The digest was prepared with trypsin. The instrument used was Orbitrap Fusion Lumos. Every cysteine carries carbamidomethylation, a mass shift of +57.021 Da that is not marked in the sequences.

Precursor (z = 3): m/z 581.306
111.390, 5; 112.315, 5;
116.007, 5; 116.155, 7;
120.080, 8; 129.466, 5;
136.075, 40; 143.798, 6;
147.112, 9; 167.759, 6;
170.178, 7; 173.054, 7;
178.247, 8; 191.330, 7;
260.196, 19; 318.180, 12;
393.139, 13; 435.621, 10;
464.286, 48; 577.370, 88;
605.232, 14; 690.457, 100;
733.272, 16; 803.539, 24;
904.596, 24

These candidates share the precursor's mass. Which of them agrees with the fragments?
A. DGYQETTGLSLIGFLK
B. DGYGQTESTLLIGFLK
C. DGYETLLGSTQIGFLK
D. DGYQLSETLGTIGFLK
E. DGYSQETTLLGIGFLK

B
The number of matched b and y ions is 6 for A, 9 for B, 5 for C, 5 for D and 5 for E.

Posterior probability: 0.99
Interpreted peaks: 120.080 Imm-F, 136.075 Imm-Y, 147.112 y1, 173.054 b2, 260.196 y2, 318.180 internal IGF, 393.139 b4, 464.286 y4, 577.370 y5, 690.457 y6, 733.272 b7-H2O, 803.539 y7, 904.596 y8